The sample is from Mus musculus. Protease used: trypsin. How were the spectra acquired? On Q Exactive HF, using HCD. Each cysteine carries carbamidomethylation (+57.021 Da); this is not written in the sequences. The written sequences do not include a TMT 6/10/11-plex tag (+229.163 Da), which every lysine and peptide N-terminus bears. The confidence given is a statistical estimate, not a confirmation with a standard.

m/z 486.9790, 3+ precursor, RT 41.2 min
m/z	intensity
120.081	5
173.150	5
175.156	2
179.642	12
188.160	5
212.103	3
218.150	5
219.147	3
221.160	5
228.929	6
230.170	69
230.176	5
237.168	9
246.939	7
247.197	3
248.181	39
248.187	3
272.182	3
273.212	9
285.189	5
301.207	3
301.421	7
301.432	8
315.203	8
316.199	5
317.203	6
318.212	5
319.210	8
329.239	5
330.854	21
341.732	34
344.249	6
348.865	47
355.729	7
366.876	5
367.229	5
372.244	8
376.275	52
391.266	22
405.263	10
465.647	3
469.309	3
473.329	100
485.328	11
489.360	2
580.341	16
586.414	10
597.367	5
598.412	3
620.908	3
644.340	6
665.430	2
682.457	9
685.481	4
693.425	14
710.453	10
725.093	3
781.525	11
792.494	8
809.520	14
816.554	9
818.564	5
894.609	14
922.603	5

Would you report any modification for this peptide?
Yes, the peptide is modified: oxidation on M2.

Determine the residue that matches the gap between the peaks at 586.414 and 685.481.
The step is 99.067; valine (V) has residue mass 99.068 and matches it.

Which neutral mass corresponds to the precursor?
It is 1457.915 Da, since (m/z − 1.00728) × 3 gives that value.

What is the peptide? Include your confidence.
RM(+15.99)QLVLPK
Probability: 90%

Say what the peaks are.
473.329 = y2+; 230.170 = intact tag; 376.275 = y1+; 809.520 = b5-CH4SO+; 586.414 = y3+; 710.453 = b4-CH4SO+; 237.168 = y2++; 644.340 = b3-NH3+; 922.603 = b6-CH4SO+; 597.367 = b3-CH4SO+; 685.481 = y4+; 469.309 = b2-CH4SO+; 465.647 = prec-CH4SO+++

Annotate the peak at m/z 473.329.
Peak m/z 473.329 -> y2+: the last 2 residues (PK), charge 1+.

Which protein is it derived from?
Glia-derived nexin (Serpine2, Q07235), residues 288 to 295.

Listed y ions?
y1, y2, y3 and y4.

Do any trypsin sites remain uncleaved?
Missed after R1; count 1.